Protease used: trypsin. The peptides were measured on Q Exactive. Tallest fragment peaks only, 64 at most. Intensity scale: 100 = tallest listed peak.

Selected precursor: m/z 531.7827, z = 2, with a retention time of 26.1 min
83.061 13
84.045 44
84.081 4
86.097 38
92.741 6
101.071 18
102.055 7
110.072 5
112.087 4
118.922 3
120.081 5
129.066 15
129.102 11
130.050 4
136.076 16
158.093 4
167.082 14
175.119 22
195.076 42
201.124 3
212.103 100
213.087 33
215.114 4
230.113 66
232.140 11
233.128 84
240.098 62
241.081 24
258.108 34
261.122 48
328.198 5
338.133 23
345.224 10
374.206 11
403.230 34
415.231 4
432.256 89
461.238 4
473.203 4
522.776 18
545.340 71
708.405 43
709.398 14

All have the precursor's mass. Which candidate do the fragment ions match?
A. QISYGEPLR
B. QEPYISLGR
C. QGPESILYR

Which one? B, QEPYISLGR.

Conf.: secure, 99%
Fragment annotation:
432.256 y4
233.128 int(PY-CO)
545.340 y5
230.113 a2
240.098 b2-H2O
261.122 int(PY)
84.045 imm. E-H2O
708.405 y6
86.097 imm. L/I
403.230 y7²⁺
258.108 b2
241.081 b2-NH3
338.133 b3-NH3
175.119 y1
101.071 a1
522.776 prec-H2O²⁺
136.076 imm. Y
374.206 int(PYI)
232.140 y2
345.224 y3
102.055 imm. E
328.198 y3-NH3
215.114 y2-NH3
158.093 y1-NH3
112.087 imm. R-NH3
415.231 y4-NH3
461.238 int(PYIS)
201.124 int(IS)